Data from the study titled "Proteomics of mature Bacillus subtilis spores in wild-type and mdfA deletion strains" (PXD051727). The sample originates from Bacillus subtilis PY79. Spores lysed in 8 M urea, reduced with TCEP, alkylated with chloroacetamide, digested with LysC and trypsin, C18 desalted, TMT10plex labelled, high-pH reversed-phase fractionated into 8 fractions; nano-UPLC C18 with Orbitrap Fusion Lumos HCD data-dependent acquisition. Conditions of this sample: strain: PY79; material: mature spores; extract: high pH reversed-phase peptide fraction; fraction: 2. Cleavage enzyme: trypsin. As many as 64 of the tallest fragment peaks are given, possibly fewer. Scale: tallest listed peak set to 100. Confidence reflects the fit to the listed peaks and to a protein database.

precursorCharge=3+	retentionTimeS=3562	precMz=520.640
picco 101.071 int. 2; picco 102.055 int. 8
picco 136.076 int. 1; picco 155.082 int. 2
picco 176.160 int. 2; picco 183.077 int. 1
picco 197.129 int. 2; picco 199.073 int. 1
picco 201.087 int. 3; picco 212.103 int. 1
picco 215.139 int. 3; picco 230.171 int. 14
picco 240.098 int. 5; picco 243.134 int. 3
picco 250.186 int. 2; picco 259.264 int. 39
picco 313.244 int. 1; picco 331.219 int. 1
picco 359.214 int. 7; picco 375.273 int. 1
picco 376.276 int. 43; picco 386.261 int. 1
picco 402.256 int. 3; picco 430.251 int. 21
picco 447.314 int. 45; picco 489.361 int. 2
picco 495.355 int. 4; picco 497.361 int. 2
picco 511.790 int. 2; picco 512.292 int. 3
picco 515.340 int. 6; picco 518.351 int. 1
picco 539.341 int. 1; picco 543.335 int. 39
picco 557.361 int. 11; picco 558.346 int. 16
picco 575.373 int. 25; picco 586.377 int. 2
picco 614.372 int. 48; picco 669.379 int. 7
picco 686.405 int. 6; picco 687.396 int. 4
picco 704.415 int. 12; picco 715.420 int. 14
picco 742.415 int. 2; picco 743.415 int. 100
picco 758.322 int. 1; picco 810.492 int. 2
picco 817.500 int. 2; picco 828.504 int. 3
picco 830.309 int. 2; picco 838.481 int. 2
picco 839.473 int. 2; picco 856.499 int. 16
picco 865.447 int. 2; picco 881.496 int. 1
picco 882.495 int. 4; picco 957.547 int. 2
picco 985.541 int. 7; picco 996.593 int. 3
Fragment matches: 376.276: y1 +K[TMT6plex], 447.314: y2 +A, 575.373: y3 +Q, 704.415: y4 +E, 817.500: y5 +L, 359.214: b1 +[TMT6plex]-E, 430.251: b2 +A, 543.335: b3 +I, 614.372: b4 +A, 743.415: b5 +E, 856.499: b6 +L, 985.541: b7 +E, 557.361: y3-H2O, 558.346: y3-NH3, 686.405: y4-H2O, 838.481: b6-H2O, 331.219: a1, 402.256: a2, 515.340: a3, 586.377: a4, 715.420: a5, 828.504: a6, 957.547: a7, 183.077: internal AE-H2O, 201.087: internal AE, 215.139: internal EL-CO, 243.134: internal EL, 101.071: immonium Q, 102.055: immonium E, 230.171: tag ion
Likeliest peptide: [TMT6plex]-EAIAELEQAK[TMT6plex] (prob. 99%)
Mods: a TMT 6/10/11-plex tag on the N-terminus and a TMT 6/10/11-plex tag on K10 | Molecular formula: C63[13C]8H120N14[15N]2O22 | Calculated mass: 1558.8972 Da | Cleavages seen: 9 of 9 | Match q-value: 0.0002 | From protein: Large ribosomal subunit protein bL9 (rplI, P37437)